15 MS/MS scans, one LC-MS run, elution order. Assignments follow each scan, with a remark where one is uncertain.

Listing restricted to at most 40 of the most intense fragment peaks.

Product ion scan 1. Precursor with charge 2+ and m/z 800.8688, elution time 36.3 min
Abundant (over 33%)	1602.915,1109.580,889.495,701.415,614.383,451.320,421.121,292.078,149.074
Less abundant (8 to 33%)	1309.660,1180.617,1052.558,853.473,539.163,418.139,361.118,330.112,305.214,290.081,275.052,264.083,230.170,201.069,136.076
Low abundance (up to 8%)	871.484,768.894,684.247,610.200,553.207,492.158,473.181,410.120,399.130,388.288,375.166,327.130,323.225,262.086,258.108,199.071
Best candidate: MC(+57.02)EAGYSTSYK(+304.21)
Match probability: 0.99
Elemental formula: C62[13C]7H106N14[15N]2O23S2
Precursor mass error: -0.2 ppm
From protein: Cathepsin B (Ctsb, P00787)
Organism: Rattus norvegicus
Labelled peaks: immonium Y = 136.076; EAG internal = 258.108; C(+57.02)E-CO internal = 262.086; a2 = 264.083; C(+57.02)E internal = 290.081; b2 = 292.078; tag ion = 305.214; C(+57.02)EA internal = 361.118; C(+57.02)EAG internal = 418.139; b3 = 421.121; y1 = 451.320; b4 = 492.158; y2 = 614.383; y3 = 701.415; y5-H2O = 871.484; y5 = 889.495; y6 = 1052.558; y7 = 1109.580; y8 = 1180.617; y9 = 1309.660

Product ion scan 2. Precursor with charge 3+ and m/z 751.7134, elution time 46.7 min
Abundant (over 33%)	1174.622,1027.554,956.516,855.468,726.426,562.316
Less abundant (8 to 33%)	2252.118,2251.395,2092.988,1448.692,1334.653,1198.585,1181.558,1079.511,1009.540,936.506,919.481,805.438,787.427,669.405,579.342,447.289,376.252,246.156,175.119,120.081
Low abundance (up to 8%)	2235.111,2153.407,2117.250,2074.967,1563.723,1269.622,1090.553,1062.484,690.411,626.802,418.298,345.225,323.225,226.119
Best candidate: AADK(+304.21)DNC(+57.02)FATEGPNLVAR
Match probability: 0.99
Elemental formula: C89[13C]7H154N26[15N]2O32S
Precursor mass error: +0.2 ppm
From protein: Albumin (Alb, P02770)
Organism: Rattus norvegicus
Labelled peaks: immonium F = 120.081; y1 = 175.119; y2 = 246.156; y3 = 345.225; y6 = 669.405; b4 = 690.411; y7 = 726.426; b5-H2O = 787.427; b5 = 805.438; y8 = 855.468; b6 = 919.481; y9 = 956.516; y10-H2O = 1009.540; y10 = 1027.554; b7-NH3 = 1062.484; b7 = 1079.511; y11 = 1174.622; y12 = 1334.653; y13 = 1448.692; y14 = 1563.723

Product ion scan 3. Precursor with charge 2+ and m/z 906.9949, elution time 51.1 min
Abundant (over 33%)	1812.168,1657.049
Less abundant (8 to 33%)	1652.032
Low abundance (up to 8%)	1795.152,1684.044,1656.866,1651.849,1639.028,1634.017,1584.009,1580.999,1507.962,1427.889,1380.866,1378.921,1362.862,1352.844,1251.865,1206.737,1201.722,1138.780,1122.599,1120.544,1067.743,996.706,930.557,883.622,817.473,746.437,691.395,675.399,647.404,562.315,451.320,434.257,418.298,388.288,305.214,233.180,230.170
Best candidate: (+304.21)-IASN(+0.98)GDEQLEK(+304.21)
Match probability: 0.50
Labelled peaks: tag ion = 305.214; b1 = 418.298; y1 = 451.320; b4 = 691.395; b8 = 1120.544; y7 = 1122.599

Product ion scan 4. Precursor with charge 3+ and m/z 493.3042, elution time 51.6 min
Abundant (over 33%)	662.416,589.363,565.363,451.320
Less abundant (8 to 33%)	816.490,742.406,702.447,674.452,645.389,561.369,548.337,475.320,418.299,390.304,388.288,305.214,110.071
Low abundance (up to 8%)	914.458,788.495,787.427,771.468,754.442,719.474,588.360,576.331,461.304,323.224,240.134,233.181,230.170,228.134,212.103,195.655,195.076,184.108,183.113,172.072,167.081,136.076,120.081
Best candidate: (+304.21)-IGNLNPNK(+304.21)
Match probability: 0.99
Elemental formula: C53[13C]14H114N14[15N]4O18
Precursor mass error: -0.1 ppm
From protein: Nucleolin (Ncl, P13383)
Organism: Rattus norvegicus
Labelled peaks: GN internal = 172.072; NP-CO internal = 184.108; NP internal = 212.103; NL internal = 228.134; tag ion = 305.214; a1 = 390.304; b1 = 418.299; y1 = 451.320; b2 = 475.320; y2-NH3 = 548.337; a3 = 561.369; y2 = 565.363; b3 = 589.363; y3-NH3 = 645.389; y3 = 662.416; a4 = 674.452; b4 = 702.447; a5 = 788.495; b5 = 816.490

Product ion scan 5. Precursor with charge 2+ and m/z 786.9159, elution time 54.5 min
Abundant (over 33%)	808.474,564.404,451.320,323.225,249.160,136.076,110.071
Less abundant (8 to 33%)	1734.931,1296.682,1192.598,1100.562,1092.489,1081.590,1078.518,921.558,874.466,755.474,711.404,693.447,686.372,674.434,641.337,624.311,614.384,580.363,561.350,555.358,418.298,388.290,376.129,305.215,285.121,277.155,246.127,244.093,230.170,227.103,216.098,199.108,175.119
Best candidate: YISQC(+57.02)IDEIK(+304.21)
Match probability: 0.99
Elemental formula: C63[13C]7H114N14[15N]2O22S
Precursor mass error: -1.1 ppm
From protein: AP-3 complex subunit delta-1 (Ap3d1, F7F0K5)
Organism: Rattus norvegicus
Labelled peaks: immonium Y = 136.076; SQ internal = 216.098; a2 = 249.160; b2 = 277.155; tag ion = 305.215; SQC(+57.02) internal = 376.129; y1 = 451.320; y2 = 564.404; y3 = 693.447; y4 = 808.474; y5 = 921.558; y6 = 1081.590; y8 = 1296.682

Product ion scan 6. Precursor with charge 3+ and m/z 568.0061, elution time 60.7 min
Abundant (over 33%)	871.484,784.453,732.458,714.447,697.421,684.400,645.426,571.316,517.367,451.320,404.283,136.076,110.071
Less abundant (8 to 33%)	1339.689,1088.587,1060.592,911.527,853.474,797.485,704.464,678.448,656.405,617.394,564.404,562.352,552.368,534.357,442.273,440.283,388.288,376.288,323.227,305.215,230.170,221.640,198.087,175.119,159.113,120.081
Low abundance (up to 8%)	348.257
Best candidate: (+304.21)-VIQSVSSYT(-18.01)K(+304.21)
Match probability: 0.45
Other possibilities: (+304.21)-VIQSVSS(-18.01)YTK(+304.21) [0.25]
Too few site-determining ions to place the modification firmly.
Labelled peaks for the first candidate: immonium Y = 136.076; tag ion = 305.215; a1 = 376.288; b1 = 404.283; y1 = 451.320; b2 = 517.367; y2 = 534.357; b3 = 645.426; y3 = 697.421; a4 = 704.464; b4-H2O = 714.447; b4 = 732.458; y4 = 784.453; y5-H2O = 853.474; y5 = 871.484

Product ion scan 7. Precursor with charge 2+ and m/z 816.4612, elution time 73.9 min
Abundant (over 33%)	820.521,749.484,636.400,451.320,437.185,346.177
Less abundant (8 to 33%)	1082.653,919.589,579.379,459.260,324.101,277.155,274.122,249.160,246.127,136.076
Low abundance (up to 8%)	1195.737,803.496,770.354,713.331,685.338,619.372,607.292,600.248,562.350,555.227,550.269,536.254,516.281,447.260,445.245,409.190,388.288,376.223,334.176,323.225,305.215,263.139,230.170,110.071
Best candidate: LYC(+57.02)IYVAIGQK(+304.21)
Match probability: 0.99
Elemental formula: C70[13C]7H123N15[15N]2O19S
Precursor mass error: +0.1 ppm
Labelled peaks: immonium Y = 136.076; C(+57.02)I-CO internal = 246.127; a2 = 249.160; YV internal = 263.139; C(+57.02)I internal = 274.122; b2 = 277.155; tag ion = 305.215; YC(+57.02) internal = 324.101; YVA internal = 334.176; IYV internal = 376.223; a3 = 409.190; b3 = 437.185; IYVA internal = 447.260; y1 = 451.320; C(+57.02)IYV internal = 536.254; b4 = 550.269; y2-NH3 = 562.350; y2 = 579.379; YC(+57.02)IY internal = 600.248; y3-NH3 = 619.372; y3 = 636.400; a5 = 685.338; b5 = 713.331; y4 = 749.484; y5-NH3 = 803.496; y5 = 820.521; y6 = 919.589; y7 = 1082.653; y8 = 1195.737

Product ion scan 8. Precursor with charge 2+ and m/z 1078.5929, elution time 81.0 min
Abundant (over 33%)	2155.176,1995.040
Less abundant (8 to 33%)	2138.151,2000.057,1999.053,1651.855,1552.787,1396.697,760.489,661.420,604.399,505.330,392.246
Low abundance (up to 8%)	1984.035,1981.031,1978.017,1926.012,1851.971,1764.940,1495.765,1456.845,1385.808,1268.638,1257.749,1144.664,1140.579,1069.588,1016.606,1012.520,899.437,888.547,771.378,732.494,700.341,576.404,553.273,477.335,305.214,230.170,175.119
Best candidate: (+304.21)-SLVGVQQQLQAFNTYR
Match probability: 0.99
Elemental formula: C90[13C]7H155N25[15N]2O28
Precursor mass error: +0.1 ppm
From protein: Spectrin beta chain (Sptbn1, A6JQC5)
Organism: Rattus norvegicus
Labelled peaks: y1 = 175.119; tag ion = 305.214; b1 = 392.246; a2 = 477.335; b2 = 505.330; y4 = 553.273; a3 = 576.404; b3 = 604.399; b4 = 661.420; y5 = 700.341; a5 = 732.494; b5 = 760.489; y6 = 771.378; b6 = 888.547; y7 = 899.437; y8 = 1012.520; b7 = 1016.606; parent-H2O++ = 1069.588; y9 = 1140.579; b8 = 1144.664; b9 = 1257.749; y10 = 1268.638; b10 = 1385.808; y11 = 1396.697; b11 = 1456.845; y12 = 1495.765; y13 = 1552.787; y14 = 1651.855; y15 = 1764.940

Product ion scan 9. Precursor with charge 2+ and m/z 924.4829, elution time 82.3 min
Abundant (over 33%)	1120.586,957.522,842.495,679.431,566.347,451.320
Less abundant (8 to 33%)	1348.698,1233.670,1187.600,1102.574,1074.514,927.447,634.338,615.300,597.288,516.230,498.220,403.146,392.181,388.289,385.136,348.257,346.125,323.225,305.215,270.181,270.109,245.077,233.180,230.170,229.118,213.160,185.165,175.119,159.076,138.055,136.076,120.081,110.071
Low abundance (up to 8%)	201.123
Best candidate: VLGTEDLYDYIDK(+304.21)
Match probability: 0.99
Elemental formula: C78[13C]7H131N15[15N]2O28
Precursor mass error: -0.7 ppm
Labelled peaks: immonium Y = 136.076; GT internal = 159.076; a2 = 185.165; DL-CO internal = 201.123; b2 = 213.160; DL internal = 229.118; ED internal = 245.077; b3 = 270.181; tag ion = 305.215; TED internal = 346.125; DLY internal = 392.181; GTED internal = 403.146; y1 = 451.320; y2 = 566.347; b6-H2O = 597.288; b6 = 615.300; y3 = 679.431; y4 = 842.495; y5 = 957.522; y6-H2O = 1102.574; y6 = 1120.586; y7 = 1233.670; y8 = 1348.698

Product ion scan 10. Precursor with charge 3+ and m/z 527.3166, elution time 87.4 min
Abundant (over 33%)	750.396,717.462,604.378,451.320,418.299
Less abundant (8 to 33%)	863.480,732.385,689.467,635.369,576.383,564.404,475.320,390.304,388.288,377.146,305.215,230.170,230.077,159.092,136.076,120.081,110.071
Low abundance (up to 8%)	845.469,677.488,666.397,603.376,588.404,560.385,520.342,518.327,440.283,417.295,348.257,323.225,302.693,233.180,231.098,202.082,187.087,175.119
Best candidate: (+304.21)-LWLLDDS(-18.01)K(+304.21)
Match probability: 0.80
Other possibilities: (+304.21)-LWLLDD(-18.01)SK(+304.21) [0.10]
Too few site-determining ions to place the modification firmly.
Labelled peaks for the first candidate: immonium W = 159.092; tag ion = 305.215; a1 = 390.304; b1 = 418.299; y1 = 451.320; y2 = 520.342; a2 = 576.383; b2 = 604.378; y3 = 635.369; a3 = 689.467; b3 = 717.462; y4-H2O = 732.385; y4 = 750.396; y5-H2O = 845.469; y5 = 863.480

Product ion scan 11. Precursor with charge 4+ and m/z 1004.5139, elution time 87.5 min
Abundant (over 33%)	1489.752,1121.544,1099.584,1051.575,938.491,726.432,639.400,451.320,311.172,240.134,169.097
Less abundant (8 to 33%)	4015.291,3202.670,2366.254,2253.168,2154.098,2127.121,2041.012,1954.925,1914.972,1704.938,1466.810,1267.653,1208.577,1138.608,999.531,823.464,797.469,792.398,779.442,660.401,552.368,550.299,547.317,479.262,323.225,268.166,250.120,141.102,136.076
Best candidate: (+304.21)-AGNLYDISEDN(+0.98)SLQELDQPAAPVAVTSNASSTK(+304.21)
Match probability: 0.55
Other possibilities: (+304.21)-AGNLYDISEDNSLQ(+0.98)ELDQPAAPVAVTSNASSTK(+304.21) [0.15]; (+304.21)-AGNLYDISEDNSLQELDQPAAPVAVTSN(+0.98)ASSTK(+304.21) [0.10]
Labelled peaks for the first candidate: immonium Y = 136.076; PA-CO internal = 141.102; PA internal = 169.097; PAA internal = 240.134; APV internal = 268.166; y1 = 451.320; b3 = 547.317; y8++ = 550.299; y2 = 552.368; y3 = 639.400; b4 = 660.401; y4 = 726.432; y5 = 797.469; b5 = 823.464; b6 = 938.491; b7 = 1051.575; y8 = 1099.584; b8 = 1138.608; b9 = 1267.653; y15 = 1704.938; b15 = 1954.925

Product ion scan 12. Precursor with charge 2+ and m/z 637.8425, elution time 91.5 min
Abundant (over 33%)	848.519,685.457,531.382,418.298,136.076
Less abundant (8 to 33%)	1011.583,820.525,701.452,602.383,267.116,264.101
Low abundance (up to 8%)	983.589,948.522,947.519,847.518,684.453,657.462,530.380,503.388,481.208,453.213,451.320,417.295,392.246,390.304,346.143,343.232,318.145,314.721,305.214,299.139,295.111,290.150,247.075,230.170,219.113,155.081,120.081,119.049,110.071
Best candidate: (+304.21)-LLPGYYMN
Match probability: 0.95
Elemental formula: C54[13C]7H92N10[15N]2O15S
Precursor mass error: +0.2 ppm
Labelled peaks: immonium Y = 136.076; PG internal = 155.081; y2-NH3 = 247.075; y2 = 264.101; YM-CO internal = 267.116; YM internal = 295.111; tag ion = 305.214; PGY internal = 318.145; a1 = 390.304; b1 = 418.298; PGYY internal = 481.208; a2 = 503.388; b2 = 531.382; a4 = 657.462; b4 = 685.457; a5 = 820.525; b5 = 848.519; a6 = 983.589; b6 = 1011.583

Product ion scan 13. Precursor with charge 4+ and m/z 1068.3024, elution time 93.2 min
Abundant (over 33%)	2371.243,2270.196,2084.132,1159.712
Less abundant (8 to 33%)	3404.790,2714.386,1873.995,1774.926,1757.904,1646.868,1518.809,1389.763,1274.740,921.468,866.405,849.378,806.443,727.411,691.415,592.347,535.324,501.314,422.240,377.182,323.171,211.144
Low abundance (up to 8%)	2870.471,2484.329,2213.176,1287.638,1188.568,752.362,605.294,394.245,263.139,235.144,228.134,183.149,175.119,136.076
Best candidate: VYNLDFNPPQVLGVDDITGEPLVQQEDDK(+304.21)PEALAAR
Match probability: 0.99
Elemental formula: C183[13C]7H298N46[15N]2O63
Precursor mass error: +0.9 ppm
From protein: Adenylate kinase 4, mitochondrial (Ak4, Q9WUS0)
Organism: Rattus norvegicus
Labelled peaks: immonium Y = 136.076; y1 = 175.119; PL-CO internal = 183.149; PL internal = 211.144; NL internal = 228.134; a2 = 235.144; b2 = 263.139; PPQ internal = 323.171; b3 = 377.182; PPQV internal = 422.240; y5 = 501.314; PPQVL internal = 535.324; PPQVLG internal = 592.347; b5 = 605.294; y7 = 727.411; b6 = 752.362; b7-NH3 = 849.378; b7 = 866.405; y8 = 1159.712; b10 = 1188.568; y9 = 1274.740; b11 = 1287.638; y10 = 1389.763; y11 = 1518.809; y12 = 1646.868; y13-NH3 = 1757.904; y13 = 1774.926; y14 = 1873.995; y16 = 2084.132; y17 = 2213.176; y18 = 2270.196; y19 = 2371.243; y20 = 2484.329; y22 = 2714.386; y24 = 2870.471; y29 = 3404.790

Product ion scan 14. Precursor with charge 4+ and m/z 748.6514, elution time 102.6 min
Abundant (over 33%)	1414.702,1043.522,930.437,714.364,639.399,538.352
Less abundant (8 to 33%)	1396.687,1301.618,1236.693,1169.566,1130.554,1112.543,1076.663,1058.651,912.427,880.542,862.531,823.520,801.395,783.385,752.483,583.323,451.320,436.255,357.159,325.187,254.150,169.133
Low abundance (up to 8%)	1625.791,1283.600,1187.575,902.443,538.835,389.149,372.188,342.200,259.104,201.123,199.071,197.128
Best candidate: (+304.21)-MFMSELSGNIIDIC(+57.02)PVGALTSK(+304.21)
Match probability: 0.99
Elemental formula: C119[13C]14H221N27[15N]4O39S3
Precursor mass error: -0.4 ppm
From protein: NADH-ubiquinone oxidoreductase 75 kDa subunit, mitochondrial (Ndufs1, Q66HF1)
Organism: Rattus norvegicus
Labelled peaks: PV-CO internal = 169.133; PV internal = 197.128; LS internal = 201.123; PVG internal = 254.150; SGN internal = 259.104; PVGA internal = 325.187; IID internal = 342.200; C(+57.02)PV internal = 357.159; LSGN internal = 372.188; DIC(+57.02) internal = 389.149; b1 = 436.255; y1 = 451.320; y2 = 538.352; y8++ = 538.835; b2 = 583.323; y3 = 639.399; b3 = 714.364; y4 = 752.483; b4-H2O = 783.385; b4 = 801.395; y5 = 823.520; y6-H2O = 862.531; y6 = 880.542; a5 = 902.443; b5-H2O = 912.427; b5 = 930.437; b6 = 1043.522; y8-H2O = 1058.651; y8 = 1076.663; b7-H2O = 1112.543; b7 = 1130.554; b8-H2O = 1169.566; b8 = 1187.575; y9 = 1236.693; b9-H2O = 1283.600; b9 = 1301.618; b10-H2O = 1396.687; b10 = 1414.702; b12-NH3 = 1625.791

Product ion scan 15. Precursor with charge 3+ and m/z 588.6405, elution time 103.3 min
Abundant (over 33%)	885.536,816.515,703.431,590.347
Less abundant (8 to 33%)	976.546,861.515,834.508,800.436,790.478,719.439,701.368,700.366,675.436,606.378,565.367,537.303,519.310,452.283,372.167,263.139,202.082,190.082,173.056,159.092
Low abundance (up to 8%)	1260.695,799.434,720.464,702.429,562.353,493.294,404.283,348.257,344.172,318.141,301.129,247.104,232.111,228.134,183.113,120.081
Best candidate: (+304.21)-VDAILC(+57.02)VAGGWAGGN
Match probability: 0.99
Elemental formula: C71[13C]7H123N19[15N]2O23S
Precursor mass error: -0.0 ppm
From protein: Dihydropteridine reductase (Qdpr, P11348)
Organism: Rattus norvegicus
Labelled peaks: immonium W = 159.092; y2-NH3 = 173.056; y2 = 190.082; VAG internal = 228.134; y3 = 247.104; GGW internal = 301.129; y4 = 318.141; AGGW internal = 372.167; b1 = 404.283; b2 = 519.310; a3 = 562.353; b3 = 590.347; a4 = 675.436; b4 = 703.431; b5 = 816.515; b6 = 976.546; b10 = 1260.695

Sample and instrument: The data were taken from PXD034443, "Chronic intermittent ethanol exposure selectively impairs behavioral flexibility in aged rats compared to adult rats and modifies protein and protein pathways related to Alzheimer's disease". This sample is of Rattus norvegicus origin. Young adult (8 weeks) and aged (70 weeks) rats received ethanol or water by gavage every other day ten times, then were tested for spatial memory and behavioral flexibility. Hippocampal proteomes and phosphoproteomes were compared between ethanol- and water-treated rats within each age group using TMTpro multiplexing, with one plex per age group fractionated into many runs. The proteins were cleaved with trypsin. Instrument of acquisition: Q Exactive HF.